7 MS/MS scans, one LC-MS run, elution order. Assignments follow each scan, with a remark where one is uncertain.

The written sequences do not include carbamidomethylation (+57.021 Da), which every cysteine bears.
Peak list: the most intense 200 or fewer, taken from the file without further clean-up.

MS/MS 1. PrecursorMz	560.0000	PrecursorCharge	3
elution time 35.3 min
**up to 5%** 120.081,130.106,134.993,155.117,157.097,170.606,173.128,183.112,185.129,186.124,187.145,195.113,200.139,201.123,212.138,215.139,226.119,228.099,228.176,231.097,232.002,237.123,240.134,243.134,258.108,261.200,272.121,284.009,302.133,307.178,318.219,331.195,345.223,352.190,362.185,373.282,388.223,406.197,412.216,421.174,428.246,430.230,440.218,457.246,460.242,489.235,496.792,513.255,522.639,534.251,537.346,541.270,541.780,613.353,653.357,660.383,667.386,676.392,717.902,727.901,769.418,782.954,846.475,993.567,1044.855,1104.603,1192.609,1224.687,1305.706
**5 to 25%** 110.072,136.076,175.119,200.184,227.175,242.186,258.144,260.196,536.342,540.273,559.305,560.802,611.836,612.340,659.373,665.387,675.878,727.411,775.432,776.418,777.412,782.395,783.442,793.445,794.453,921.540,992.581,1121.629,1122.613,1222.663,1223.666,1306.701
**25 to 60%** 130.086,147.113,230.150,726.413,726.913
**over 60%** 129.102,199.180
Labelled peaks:
- 147.11: y1 +K
- 260.20: y2 +L
- 373.28: y3 +L
- 187.15: y3^2
- 536.34: y4 +Y
- 665.39: y5 +E
- 793.45: y6 +Q
- 921.54: y7 +K
- 992.58: y8 +A
- 496.79: y8^2
- 1121.63: y9 +E
- 1222.66: y10 +T
- 611.84: y10^2
- 675.88: y11^2 +K
- 726.41: y12^2 +T
- 782.95: y13^2 +I
- 227.18: b2 +LI
- 1305.71: b11
- 653.36: b11^2
- 129.10: y1-H2O
- 130.09: y1-NH3
- 242.19: y2-H2O
- 775.43: y6-H2O
- 776.42: y6-NH3
- 388.22: y6-H2O^2
- 1104.60: y9-NH3
- 717.90: y12-NH3^2
- 199.18: a2
- 200.14: int AK
- 212.14: int TK-H2O
- 215.14: int IT
- 230.15: int TK
- 231.10: int TE
- 258.11: int QE
- 302.13: int TEA
- 331.20: int TKT
- 406.20: int EYL
- 421.17: int QEY
- 430.23: int KTEA
- 460.24: int TKTE
- 136.08: imm Y
- 130.11: y1-H2O iso1
- 200.18: a2 iso1
- 228.18: b2 iso1
- 261.20: y2 iso1
- 537.35: y4 iso1
- 612.34: y10^2 iso1
- 726.91: y12^2 iso1
- 727.41: y12^2 iso2
- 794.45: y6 iso1
- 1223.67: y10 iso1
Putative peptide: LITKTEAKQEYLLK
Confidence in the match: 0.99

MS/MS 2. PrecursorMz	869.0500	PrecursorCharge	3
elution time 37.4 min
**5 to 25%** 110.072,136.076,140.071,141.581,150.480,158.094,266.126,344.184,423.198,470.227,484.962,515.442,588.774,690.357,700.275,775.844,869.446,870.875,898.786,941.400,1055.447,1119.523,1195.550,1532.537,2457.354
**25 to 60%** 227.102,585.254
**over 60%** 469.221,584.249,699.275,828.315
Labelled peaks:
- 469.22: y3 +MYR
- 584.25: y4 +D
- 699.28: y5 +D
- 828.32: y6 +E
- 941.40: y7 +L
- 1055.45: y8 +N
- 344.18: b3 +ETI
- 158.09: y1-NH3
- 690.36: b6-H2O
- 1119.52: b9-H2O
- 588.77: b10-H2O^2
- 227.10: int PE
- 266.13: int HQ
- 110.07: imm H
- 136.08: imm Y
- 470.23: y3 iso1
- 585.25: y4 iso1
- 700.28: y5 iso1
Putative peptide: ETIVHQHEYGPEENLEDDMYR via the M+1 peak
Confidence in the match: 0.90

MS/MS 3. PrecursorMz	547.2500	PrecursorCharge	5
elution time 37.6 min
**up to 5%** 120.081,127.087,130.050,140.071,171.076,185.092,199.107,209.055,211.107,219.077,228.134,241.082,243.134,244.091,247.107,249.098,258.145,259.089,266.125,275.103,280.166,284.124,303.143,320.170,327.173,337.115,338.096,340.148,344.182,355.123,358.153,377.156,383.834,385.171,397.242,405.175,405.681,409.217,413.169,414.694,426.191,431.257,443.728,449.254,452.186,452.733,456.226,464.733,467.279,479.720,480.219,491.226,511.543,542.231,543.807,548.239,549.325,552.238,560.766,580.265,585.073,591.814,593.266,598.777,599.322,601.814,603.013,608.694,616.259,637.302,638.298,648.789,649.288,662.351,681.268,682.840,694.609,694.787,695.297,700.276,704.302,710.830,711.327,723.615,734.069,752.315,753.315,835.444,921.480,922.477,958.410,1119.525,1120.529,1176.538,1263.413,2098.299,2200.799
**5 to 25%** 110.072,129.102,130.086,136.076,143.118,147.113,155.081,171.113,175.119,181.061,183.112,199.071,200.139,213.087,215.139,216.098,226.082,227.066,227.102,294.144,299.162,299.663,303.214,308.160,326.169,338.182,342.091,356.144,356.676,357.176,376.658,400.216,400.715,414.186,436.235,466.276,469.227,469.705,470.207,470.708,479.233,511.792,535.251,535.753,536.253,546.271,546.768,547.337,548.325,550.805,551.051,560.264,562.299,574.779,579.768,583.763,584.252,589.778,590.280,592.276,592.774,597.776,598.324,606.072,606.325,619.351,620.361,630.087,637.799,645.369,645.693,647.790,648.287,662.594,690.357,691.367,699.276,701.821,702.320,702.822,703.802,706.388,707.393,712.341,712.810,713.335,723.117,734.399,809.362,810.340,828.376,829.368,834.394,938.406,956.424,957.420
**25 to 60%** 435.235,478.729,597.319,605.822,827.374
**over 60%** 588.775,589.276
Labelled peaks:
- 147.11: y1 +K
- 303.21: y2 +R
- 466.28: y3 +Y
- 597.32: y4 +M
- 299.16: y4^2
- 712.34: y5 +D
- 356.68: y5^2
- 827.37: y6 +D
- 414.19: y6^2
- 956.42: y7 +E
- 535.25: y8^2 +L
- 592.28: y9^2 +N
- 344.18: b3 +ETI
- 597.78: b10^2
- 710.83: b12^2 +PE
- 129.10: y1-H2O
- 130.09: y1-NH3
- 449.25: y3-NH3
- 809.36: y6-H2O
- 810.34: y6-NH3
- 938.41: y7-H2O
- 469.71: y7-H2O^2
- 583.76: y9-NH3^2
- 647.79: y10-H2O^2
- 712.81: y11-NH3^2
- 213.09: b2-H2O
- 326.17: b3-H2O
- 562.30: b5-H2O
- 690.36: b6-H2O
- 478.73: b8-H2O^2
- 1119.53: b9-H2O
- 560.26: b9-H2O^2
- 1176.54: b10-H2O
- 588.78: b10-H2O^2
- 637.30: b11-H2O^2
- 637.80: b11-NH3^2
- 701.82: b12-H2O^2
- 127.09: int GP-CO
- 155.08: int GP
- 199.11: int PE-CO
- 200.14: int NL-CO
- 215.14: int TI
- 216.10: int EN-CO
- 226.08: int EN-H2O
- 227.10: int PE
- 228.13: int NL
- 243.13: int LE
- 244.09: int EN
- 266.13: int HQ
- 284.12: int GPE
- 320.17: int YR
- 356.14: int PEE
- 357.18: int ENL
- 413.17: int GPEE
- 110.07: imm H
- 136.08: imm Y
- 299.66: y4^2 iso1
- 327.17: b3-H2O iso1
- 467.28: y3 iso1
- 470.21: y7-H2O^2 iso1
- 470.71: y7-H2O^2 iso2
- 479.23: b8-H2O^2 iso1
- 535.75: y8^2 iso1
- 536.25: y8^2 iso2
- 560.77: b9-H2O^2 iso1
- 589.28: b10-H2O^2 iso1
- 589.78: b10-H2O^2 iso2
- 590.28: b10-H2O^2 iso3
- 592.77: y9^2 iso1
- 598.32: y4 iso1
- 599.32: y4 iso2
- 638.30: b11-NH3^2 iso1
- 648.29: y10-H2O^2 iso1
- 648.79: y10-H2O^2 iso2
- 649.29: y10-H2O^2 iso3
- 702.32: b12-H2O^2 iso1
- 702.82: b12-H2O^2 iso2
- 711.33: b12^2 iso1
- 828.38: y6 iso1
- 957.42: y7 iso1
- 1120.53: b9-H2O iso1
Putative peptide: ETIVHQHEYGPEENLEDDMYRK
Confidence in the match: 0.99

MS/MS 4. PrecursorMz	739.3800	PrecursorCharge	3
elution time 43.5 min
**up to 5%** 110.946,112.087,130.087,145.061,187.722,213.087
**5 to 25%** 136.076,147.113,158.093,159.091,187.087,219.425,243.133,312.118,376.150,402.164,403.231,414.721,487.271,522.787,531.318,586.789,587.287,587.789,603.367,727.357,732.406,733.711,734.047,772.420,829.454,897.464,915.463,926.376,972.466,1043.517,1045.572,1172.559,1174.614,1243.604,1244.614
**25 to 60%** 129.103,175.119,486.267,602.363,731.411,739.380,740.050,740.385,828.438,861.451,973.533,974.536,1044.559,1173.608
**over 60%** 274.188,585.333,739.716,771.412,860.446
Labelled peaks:
- 175.12: y1 +R
- 274.19: y2 +V
- 403.23: y3 +E
- 531.32: y4 +K
- 602.36: y5 +A
- 731.41: y6 +E
- 860.45: y7 +E
- 973.53: y8 +L
- 1044.56: y9 +A
- 522.79: y9^2
- 1173.61: y10 +E
- 486.27: b4
- 585.33: b5 +V
- 771.41: b6 +W
- 828.44: b7 +G
- 414.72: b7^2
- 915.46: b8 +S
- 1043.52: b9 +Q
- 1172.56: b10 +E
- 586.79: b10^2
- 1243.60: b11 +A
- 158.09: y1-NH3
- 897.46: b8-H2O
- 733.71: precursor-NH3^3
- 739.38: precursor^3
- 145.06: int GS
- 243.13: int LE
- 402.16: int GSQE
- 112.09: imm R-NH3
- 159.09: imm W
- 487.27: b4 iso1
- 587.29: b10^2 iso1
- 587.79: b10^2 iso2
- 603.37: y5 iso1
- 734.05: precursor-NH3^3 iso1
- 739.72: precursor^3 iso1
- 740.05: precursor^3 iso2
- 740.39: precursor^3 iso3
- 772.42: b6 iso1
- 861.45: y7 iso1
- 974.54: y8 iso1
- 1174.61: y10 iso1
- 1244.61: b11 iso1
Putative peptide: RSLEVWGSQEALEEAKEVR
Confidence in the match: 0.99

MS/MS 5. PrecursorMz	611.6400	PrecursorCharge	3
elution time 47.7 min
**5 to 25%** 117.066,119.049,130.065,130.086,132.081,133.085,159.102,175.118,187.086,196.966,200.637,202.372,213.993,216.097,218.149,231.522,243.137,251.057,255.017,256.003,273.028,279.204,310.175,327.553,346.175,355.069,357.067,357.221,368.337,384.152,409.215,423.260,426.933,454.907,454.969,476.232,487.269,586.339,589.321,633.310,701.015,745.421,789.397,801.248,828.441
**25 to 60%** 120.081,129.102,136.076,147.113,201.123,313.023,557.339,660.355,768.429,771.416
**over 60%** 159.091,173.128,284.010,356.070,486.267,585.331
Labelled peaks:
- 147.11: y1 +K
- 218.15: y2 +A
- 476.23: y4 +EE
- 589.32: y5 +L
- 660.36: y6 +A
- 789.40: y7 +E
- 357.22: b3 +RSL
- 486.27: b4 +E
- 585.33: b5 +V
- 771.42: b6 +W
- 828.44: b7 +G
- 129.10: y1-H2O
- 130.09: y1-NH3
- 201.12: y2-NH3
- 557.34: a5
- 159.09: imm W
- 487.27: b4 iso1
- 586.34: b5 iso1
Putative peptide: RSLEVWGSQ[Deamidated]EALEEAK
Confidence in the match: 0.95
Alternatives: RSLEVWGSQEALEEAK via the M+1 peak (0.05)

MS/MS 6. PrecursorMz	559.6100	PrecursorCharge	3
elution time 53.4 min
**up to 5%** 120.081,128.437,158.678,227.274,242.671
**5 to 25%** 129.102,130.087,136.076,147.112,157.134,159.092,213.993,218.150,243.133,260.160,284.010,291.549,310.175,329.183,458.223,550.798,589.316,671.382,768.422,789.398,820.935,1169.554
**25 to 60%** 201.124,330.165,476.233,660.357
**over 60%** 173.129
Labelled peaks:
- 147.11: y1 +K
- 218.15: y2 +A
- 476.23: y4 +EE
- 589.32: y5 +L
- 660.36: y6 +A
- 789.40: y7 +E
- 201.12: b2 +SL
- 330.17: b3 +E
- 129.10: y1-H2O
- 130.09: y1-NH3
- 329.18: y3-H2O
- 458.22: y4-H2O
- 173.13: a2
- 243.13: int LE
- 159.09: imm W
Putative peptide: SLEVWGSQEALEEAK via the M+1 peak
Confidence in the match: 0.90

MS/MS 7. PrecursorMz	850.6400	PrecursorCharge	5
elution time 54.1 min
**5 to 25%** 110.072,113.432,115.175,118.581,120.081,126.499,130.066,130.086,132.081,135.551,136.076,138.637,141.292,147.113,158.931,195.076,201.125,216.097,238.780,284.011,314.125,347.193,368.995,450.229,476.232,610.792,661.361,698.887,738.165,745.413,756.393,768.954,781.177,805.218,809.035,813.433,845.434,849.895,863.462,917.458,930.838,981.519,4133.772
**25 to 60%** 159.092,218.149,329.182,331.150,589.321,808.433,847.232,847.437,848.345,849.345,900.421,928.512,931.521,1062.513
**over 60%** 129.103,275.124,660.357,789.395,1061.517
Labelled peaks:
- 147.11: y1 +K
- 218.15: y2 +A
- 347.19: y3 +E
- 476.23: y4 +E
- 589.32: y5 +L
- 660.36: y6 +A
- 789.40: y7 +E
- 917.46: y8 +Q
- 1061.52: y10 +GS
- 129.10: y1-H2O
- 130.09: y1-NH3
- 201.13: y2-NH3
- 329.18: y3-H2O
- 900.42: y8-NH3
- 450.23: y8-H2O^2
- 195.08: b2-H2O
- 847.23: precursor-NH3^5
- 216.10: int SQ
- 275.12: int HH
- 110.07: imm H
- 136.08: imm Y
- 159.09: imm W
- 661.36: y6 iso1
- 847.44: precursor-NH3^5 iso1
- 1062.51: y10 iso1
Putative peptide: N[Deamidated]PHHSQWGDMKLYLKLQIVKRSLEVWGSQEALEEAK
Confidence in the match: 0.40
Alternatives: NPHHSQ[Deamidated]WGDMKLYLKLQIVKRSLEVWGSQEALEEAK (0.20); NPHHSQWGDMKLYLKLQ[Deamidated]IVKRSLEVWGSQEALEEAK (0.15); NPHHSQWGDMKLYLKLQIVKRSLEVWGSQEALEEAK via the M+1 peak (0.10)

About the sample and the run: In terms of species, the sample is from Homo sapiens. Enzymatic digestion was performed using trypsin. Fragmented using HCD.